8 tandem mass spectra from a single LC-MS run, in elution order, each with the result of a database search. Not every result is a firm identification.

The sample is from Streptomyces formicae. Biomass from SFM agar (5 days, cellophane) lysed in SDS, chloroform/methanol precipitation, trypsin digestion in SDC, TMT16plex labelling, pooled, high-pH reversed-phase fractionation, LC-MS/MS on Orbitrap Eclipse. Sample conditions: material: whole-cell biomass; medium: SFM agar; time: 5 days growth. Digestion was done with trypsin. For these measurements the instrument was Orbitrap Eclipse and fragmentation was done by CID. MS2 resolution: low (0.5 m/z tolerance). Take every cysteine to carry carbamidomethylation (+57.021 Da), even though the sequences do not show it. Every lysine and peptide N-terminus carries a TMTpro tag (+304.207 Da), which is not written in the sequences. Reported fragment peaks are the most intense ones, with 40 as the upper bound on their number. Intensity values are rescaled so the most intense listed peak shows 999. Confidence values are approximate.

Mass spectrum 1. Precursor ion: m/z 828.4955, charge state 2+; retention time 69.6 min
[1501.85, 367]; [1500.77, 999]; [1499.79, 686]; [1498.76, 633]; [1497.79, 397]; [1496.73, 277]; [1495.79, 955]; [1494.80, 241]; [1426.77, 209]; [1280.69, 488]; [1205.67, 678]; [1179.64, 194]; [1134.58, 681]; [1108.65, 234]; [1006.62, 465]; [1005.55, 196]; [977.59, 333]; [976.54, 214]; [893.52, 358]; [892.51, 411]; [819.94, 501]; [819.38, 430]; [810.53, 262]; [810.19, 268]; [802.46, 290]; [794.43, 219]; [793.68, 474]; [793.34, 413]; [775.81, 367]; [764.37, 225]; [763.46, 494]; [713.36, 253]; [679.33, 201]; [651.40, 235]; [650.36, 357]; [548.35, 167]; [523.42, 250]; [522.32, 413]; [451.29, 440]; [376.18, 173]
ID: ATAMN(+0.98)VLQAK [65%] or ATAMNVLQ(+0.98)AK [20%]
Taxon: Streptomyces formicae | Measured neutral mass: 1654.976 Da
Interpreted peaks for the first candidate:
[1501.85, 367] "?"; [1500.77, 999] "?"; [1499.79, 686] "?"; [1498.76, 633] "?"; [1497.79, 397] "?"; [1496.73, 277] "?"; [1495.79, 955] "?"; [1494.80, 241] "?"; [1426.77, 209] "?"; [1280.69, 488] "y9"; [1205.67, 678] "b9"; [1179.64, 194] "y8"; [1134.58, 681] "b8"; [1108.65, 234] "y7"; [1006.62, 465] "b7"; [1005.55, 196] "?"; [977.59, 333] "y6"; [976.54, 214] "?"; [893.52, 358] "?"; [892.51, 411] "?"; [819.94, 501] "prec-H2O 2+"; [819.38, 430] "?"; [810.53, 262] "?"; [810.19, 268] "?"; [802.46, 290] "?"; [794.43, 219] "?"; [793.68, 474] "?"; [793.34, 413] "?"; [775.81, 367] "?"; [764.37, 225] "y4 iso1"; [763.46, 494] "y4"; [713.36, 253] "?"; [679.33, 201] "b4"; [651.40, 235] "?"; [650.36, 357] "y3"; [548.35, 167] "b3"; [523.42, 250] "?"; [522.32, 413] "y2"; [451.29, 440] "y1"; [376.18, 173] "b1"

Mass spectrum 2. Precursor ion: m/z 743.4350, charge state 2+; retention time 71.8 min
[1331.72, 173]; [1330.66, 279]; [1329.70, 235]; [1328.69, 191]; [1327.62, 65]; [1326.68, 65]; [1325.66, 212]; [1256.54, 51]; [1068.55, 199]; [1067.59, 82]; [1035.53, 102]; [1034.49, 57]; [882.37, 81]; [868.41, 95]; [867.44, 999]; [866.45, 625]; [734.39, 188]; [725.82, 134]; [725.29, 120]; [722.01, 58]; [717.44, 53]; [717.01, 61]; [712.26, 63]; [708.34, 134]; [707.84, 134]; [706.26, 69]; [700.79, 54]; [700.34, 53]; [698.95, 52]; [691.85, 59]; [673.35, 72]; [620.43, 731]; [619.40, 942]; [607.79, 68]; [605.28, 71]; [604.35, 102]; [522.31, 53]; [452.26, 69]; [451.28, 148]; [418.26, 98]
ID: LGEFDPAK as its M+1 isotope [99%]
PTMs: only the fixed ones | Elemental formula: C56[13C]14H111N11[15N]4O19 | Explained intensity: 33% | Taxon: Streptomyces formicae | Measured neutral mass: 1484.855 Da (M+1 peak) | Order not fixed by the main ion series: G2-E3
Interpreted peaks:
[1331.72, 173] "?"; [1330.66, 279] "?"; [1329.70, 235] "?"; [1328.69, 191] "?"; [1327.62, 65] "?"; [1326.68, 65] "?"; [1325.66, 212] "?"; [1256.54, 51] "?"; [1068.55, 199] "?"; [1067.59, 82] "y7"; [1035.53, 102] "?"; [1034.49, 57] "b7"; [882.37, 81] "?"; [868.41, 95] "?"; [867.44, 999] "?"; [866.45, 625] "b5"; [734.39, 188] "y4"; [725.82, 134] "?"; [725.29, 120] "?"; [722.01, 58] "?"; [717.44, 53] "y4-NH3"; [717.01, 61] "?"; [712.26, 63] "?"; [708.34, 134] "?"; [707.84, 134] "?"; [706.26, 69] "?"; [700.79, 54] "?"; [700.34, 53] "?"; [698.95, 52] "?"; [691.85, 59] "?"; [673.35, 72] "?"; [620.43, 731] "?"; [619.40, 942] "y3"; [607.79, 68] "?"; [605.28, 71] "?"; [604.35, 102] "b3"; [522.31, 53] "y2"; [452.26, 69] "?"; [451.28, 148] "y1"; [418.26, 98] "b1"

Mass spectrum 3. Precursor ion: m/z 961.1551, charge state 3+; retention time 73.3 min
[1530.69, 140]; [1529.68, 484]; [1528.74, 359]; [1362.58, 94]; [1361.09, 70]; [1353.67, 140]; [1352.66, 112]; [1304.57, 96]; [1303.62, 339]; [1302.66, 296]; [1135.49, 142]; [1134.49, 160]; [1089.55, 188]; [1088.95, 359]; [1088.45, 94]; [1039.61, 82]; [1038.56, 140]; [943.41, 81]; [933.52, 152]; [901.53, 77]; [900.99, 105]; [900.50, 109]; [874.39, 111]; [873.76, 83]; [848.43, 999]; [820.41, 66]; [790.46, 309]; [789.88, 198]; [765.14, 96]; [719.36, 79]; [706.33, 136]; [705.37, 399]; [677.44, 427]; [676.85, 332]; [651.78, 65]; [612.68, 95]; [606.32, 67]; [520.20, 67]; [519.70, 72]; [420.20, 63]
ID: REDPVHWQPEPAPNSGFWAVTR as its M+1 isotope [90%]
PTMs: only the fixed ones | Elemental formula: C125[13C]7H191N35[15N]2O36 | Explained intensity: 55% | Taxon: Streptomyces formicae | Measured neutral mass: 2880.443 Da (M+1 peak) | Order not fixed by the main ion series: R1-D3, P4-V5, P9-E10, P11-A12, P13-V20
Interpreted peaks:
[1530.69, 140] "?"; [1529.68, 484] "?"; [1528.74, 359] "y14"; [1362.58, 94] "?"; [1361.09, 70] "?"; [1353.67, 140] "b21 2+"; [1352.66, 112] "b8"; [1304.57, 96] "?"; [1303.62, 339] "b20 2+"; [1302.66, 296] "y12"; [1135.49, 142] "y10 iso1"; [1134.49, 160] "y10"; [1089.55, 188] "?"; [1088.95, 359] "y19 2+"; [1088.45, 94] "?"; [1039.61, 82] "b6 iso1"; [1038.56, 140] "b6"; [943.41, 81] "?"; [933.52, 152] "?"; [901.53, 77] "b5"; [900.99, 105] "?"; [900.50, 109] "?"; [874.39, 111] "b12 2+"; [873.76, 83] "?"; [848.43, 999] "?"; [820.41, 66] "?"; [790.46, 309] "?"; [789.88, 198] "b10 2+"; [765.14, 96] "y14 2+"; [719.36, 79] "?"; [706.33, 136] "b3 iso1"; [705.37, 399] "b3"; [677.44, 427] "a3"; [676.85, 332] "b8 2+"; [651.78, 65] "y12 2+"; [612.68, 95] "b7 2+"; [606.32, 67] "?"; [520.20, 67] "b6 2+"; [519.70, 72] "?"; [420.20, 63] "?"

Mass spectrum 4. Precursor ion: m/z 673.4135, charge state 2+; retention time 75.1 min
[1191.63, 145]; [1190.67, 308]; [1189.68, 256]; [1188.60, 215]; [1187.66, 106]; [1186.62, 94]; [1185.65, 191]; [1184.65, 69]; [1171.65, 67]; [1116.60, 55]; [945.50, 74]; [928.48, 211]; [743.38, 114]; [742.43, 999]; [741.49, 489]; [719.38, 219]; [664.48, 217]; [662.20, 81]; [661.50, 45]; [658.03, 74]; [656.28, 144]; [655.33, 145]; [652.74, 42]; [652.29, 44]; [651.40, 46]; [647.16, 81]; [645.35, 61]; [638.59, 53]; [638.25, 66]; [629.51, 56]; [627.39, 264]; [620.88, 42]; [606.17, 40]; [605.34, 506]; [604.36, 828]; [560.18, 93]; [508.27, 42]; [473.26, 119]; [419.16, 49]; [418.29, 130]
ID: no reliable match
Measured neutral mass: 1344.812 Da

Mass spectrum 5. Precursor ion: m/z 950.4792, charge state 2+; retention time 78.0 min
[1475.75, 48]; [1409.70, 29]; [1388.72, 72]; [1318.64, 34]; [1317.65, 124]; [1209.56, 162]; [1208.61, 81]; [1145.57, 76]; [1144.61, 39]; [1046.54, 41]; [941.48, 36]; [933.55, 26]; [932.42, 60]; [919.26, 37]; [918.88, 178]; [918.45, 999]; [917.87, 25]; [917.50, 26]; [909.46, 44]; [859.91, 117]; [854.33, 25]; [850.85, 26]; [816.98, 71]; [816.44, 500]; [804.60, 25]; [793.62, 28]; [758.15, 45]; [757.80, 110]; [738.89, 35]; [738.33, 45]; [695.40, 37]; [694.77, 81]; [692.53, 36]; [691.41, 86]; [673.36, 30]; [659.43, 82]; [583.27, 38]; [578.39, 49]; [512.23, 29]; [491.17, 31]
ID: VDGEVLEDGVASGVSY [90%]
PTMs: only the fixed ones | Elemental formula: C76[13C]7H131N17[15N]2O31 | Explained intensity: 15% | Taxon: Streptomyces formicae | Measured neutral mass: 1898.944 Da | Order not fixed by the main ion series: V1-L6, D8-V10, G13-Y16
Interpreted peaks:
[1475.75, 48] "b12"; [1409.70, 29] "?"; [1388.72, 72] "b11"; [1318.64, 34] "b10 iso1"; [1317.65, 124] "b10"; [1209.56, 162] "?"; [1208.61, 81] "?"; [1145.57, 76] "?"; [1144.61, 39] "b8-NH3"; [1046.54, 41] "b7"; [941.48, 36] "prec-H2O 2+"; [933.55, 26] "?"; [932.42, 60] "?"; [919.26, 37] "?"; [918.88, 178] "?"; [918.45, 999] "?"; [917.87, 25] "?"; [917.50, 26] "b6"; [909.46, 44] "?"; [859.91, 117] "?"; [854.33, 25] "y9"; [850.85, 26] "?"; [816.98, 71] "?"; [816.44, 500] "?"; [804.60, 25] "?"; [793.62, 28] "?"; [758.15, 45] "?"; [757.80, 110] "?"; [738.89, 35] "?"; [738.33, 45] "?"; [695.40, 37] "?"; [694.77, 81] "?"; [692.53, 36] "?"; [691.41, 86] "?"; [673.36, 30] "?"; [659.43, 82] "?"; [583.27, 38] "y6"; [578.39, 49] "?"; [512.23, 29] "y5"; [491.17, 31] "a2"

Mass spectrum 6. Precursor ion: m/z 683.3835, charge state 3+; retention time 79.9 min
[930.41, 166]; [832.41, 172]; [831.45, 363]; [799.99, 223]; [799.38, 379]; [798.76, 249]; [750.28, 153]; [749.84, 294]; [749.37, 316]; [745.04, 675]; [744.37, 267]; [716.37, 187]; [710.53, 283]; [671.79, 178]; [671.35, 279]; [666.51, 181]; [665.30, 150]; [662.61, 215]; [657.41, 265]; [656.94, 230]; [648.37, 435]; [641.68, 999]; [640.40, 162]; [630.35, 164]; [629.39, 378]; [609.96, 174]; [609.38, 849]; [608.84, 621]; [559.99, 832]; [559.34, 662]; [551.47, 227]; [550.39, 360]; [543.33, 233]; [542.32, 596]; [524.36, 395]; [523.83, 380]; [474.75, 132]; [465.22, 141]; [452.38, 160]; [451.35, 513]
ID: ISVETIVAVDSSPAAQR as its M+1 isotope [90%]
PTMs: only the fixed ones | Elemental formula: C82[13C]7H152N22[15N]2O30 | Explained intensity: 30% | Taxon: Streptomyces formicae | Measured neutral mass: 2047.129 Da (M+1 peak) | Order not fixed by the main ion series: I1-A8, P13-R17
Interpreted peaks:
[930.41, 166] "y9"; [832.41, 172] "y8 iso1"; [831.45, 363] "y8"; [799.99, 223] "?"; [799.38, 379] "?"; [798.76, 249] "?"; [750.28, 153] "?"; [749.84, 294] "?"; [749.37, 316] "?"; [745.04, 675] "?"; [744.37, 267] "?"; [716.37, 187] "y7"; [710.53, 283] "?"; [671.79, 178] "?"; [671.35, 279] "?"; [666.51, 181] "b10 2+"; [665.30, 150] "?"; [662.61, 215] "?"; [657.41, 265] "?"; [656.94, 230] "?"; [648.37, 435] "?"; [641.68, 999] "?"; [640.40, 162] "?"; [630.35, 164] "y6 iso1"; [629.39, 378] "y6"; [609.96, 174] "?"; [609.38, 849] "?"; [608.84, 621] "b9 2+"; [559.99, 832] "?"; [559.34, 662] "b8 2+"; [551.47, 227] "?"; [550.39, 360] "?"; [543.33, 233] "y5 iso1"; [542.32, 596] "y5"; [524.36, 395] "y5-H2O"; [523.83, 380] "?"; [474.75, 132] "?"; [465.22, 141] "?"; [452.38, 160] "?"; [451.35, 513] "?"

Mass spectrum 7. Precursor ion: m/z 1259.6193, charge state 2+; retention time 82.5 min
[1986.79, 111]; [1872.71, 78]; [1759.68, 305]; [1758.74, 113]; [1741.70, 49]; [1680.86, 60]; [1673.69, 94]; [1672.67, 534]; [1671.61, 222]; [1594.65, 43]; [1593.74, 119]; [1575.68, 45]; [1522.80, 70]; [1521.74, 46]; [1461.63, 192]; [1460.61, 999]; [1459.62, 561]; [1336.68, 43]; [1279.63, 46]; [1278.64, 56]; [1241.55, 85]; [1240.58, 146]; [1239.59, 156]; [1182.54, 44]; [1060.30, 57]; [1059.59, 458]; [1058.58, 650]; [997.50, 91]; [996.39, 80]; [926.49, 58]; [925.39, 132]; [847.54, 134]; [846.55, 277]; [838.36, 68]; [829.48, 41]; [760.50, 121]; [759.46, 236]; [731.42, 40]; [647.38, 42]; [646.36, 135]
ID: GGLN(+0.98)LSPDGYGWASGGYIADSR [70%] or GGLNLSPDGYGWASGGYIADSR as its M+1 isotope [15%]
Taxon: Streptomyces formicae | Measured neutral mass: 2517.224 Da
Interpreted peaks for the first candidate:
[1986.79, 111] "y19"; [1872.71, 78] "?"; [1759.68, 305] "?"; [1758.74, 113] "y17"; [1741.70, 49] "y17-NH3"; [1680.86, 60] "b14"; [1673.69, 94] "?"; [1672.67, 534] "?"; [1671.61, 222] "y16"; [1594.65, 43] "b13 iso1"; [1593.74, 119] "b13"; [1575.68, 45] "b13-H2O"; [1522.80, 70] "b12"; [1521.74, 46] "?"; [1461.63, 192] "?"; [1460.61, 999] "?"; [1459.62, 561] "y14"; [1336.68, 43] "b11"; [1279.63, 46] "?"; [1278.64, 56] "?"; [1241.55, 85] "?"; [1240.58, 146] "y12 iso1"; [1239.59, 156] "y12"; [1182.54, 44] "y11"; [1060.30, 57] "?"; [1059.59, 458] "?"; [1058.58, 650] "?"; [997.50, 91] "?"; [996.39, 80] "y10"; [926.49, 58] "?"; [925.39, 132] "y9"; [847.54, 134] "?"; [846.55, 277] "?"; [838.36, 68] "y8"; [829.48, 41] "b6-H2O"; [760.50, 121] "?"; [759.46, 236] "?"; [731.42, 40] "?"; [647.38, 42] "?"; [646.36, 135] "?"

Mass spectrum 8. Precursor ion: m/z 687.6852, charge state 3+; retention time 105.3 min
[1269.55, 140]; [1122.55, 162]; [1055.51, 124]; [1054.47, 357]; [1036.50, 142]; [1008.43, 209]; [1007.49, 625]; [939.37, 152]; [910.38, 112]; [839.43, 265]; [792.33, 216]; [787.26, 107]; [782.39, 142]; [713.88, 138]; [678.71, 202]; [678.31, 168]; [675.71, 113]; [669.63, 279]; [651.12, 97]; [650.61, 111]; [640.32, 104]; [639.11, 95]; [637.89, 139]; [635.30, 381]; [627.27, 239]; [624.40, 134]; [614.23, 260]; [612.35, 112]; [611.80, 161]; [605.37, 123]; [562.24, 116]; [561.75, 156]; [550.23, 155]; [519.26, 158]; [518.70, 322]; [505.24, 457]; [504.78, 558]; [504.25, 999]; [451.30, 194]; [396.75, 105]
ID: AEPW(+3.99)FDPAGFFLAER [85%]
PTMs: oxidation to kynurenine on W4 | Elemental formula: C92[13C]7H138N20[15N]2O26 | Explained intensity: 53% | Taxon: Streptomyces formicae | Measured neutral mass: 2060.034 Da | Order not fixed by the main ion series: A1-W4, L12-R15
Interpreted peaks:
[1269.55, 140] "y11"; [1122.55, 162] "y10"; [1055.51, 124] "b6 iso1"; [1054.47, 357] "b6"; [1036.50, 142] "b6-H2O"; [1008.43, 209] "y9 iso1"; [1007.49, 625] "y9"; [939.37, 152] "b5"; [910.38, 112] "y8"; [839.43, 265] "y7"; [792.33, 216] "b4"; [787.26, 107] "b11 2+"; [782.39, 142] "y6"; [713.88, 138] "b10 2+"; [678.71, 202] "?"; [678.31, 168] "?"; [675.71, 113] "?"; [669.63, 279] "?"; [651.12, 97] "?"; [650.61, 111] "?"; [640.32, 104] "b9 2+"; [639.11, 95] "?"; [637.89, 139] "?"; [635.30, 381] "y5"; [627.27, 239] "?"; [624.40, 134] "?"; [614.23, 260] "?"; [612.35, 112] "?"; [611.80, 161] "b8 2+"; [605.37, 123] "?"; [562.24, 116] "?"; [561.75, 156] "y10 2+"; [550.23, 155] "?"; [519.26, 158] "?"; [518.70, 322] "?"; [505.24, 457] "?"; [504.78, 558] "?"; [504.25, 999] "y9 2+"; [451.30, 194] "?"; [396.75, 105] "?"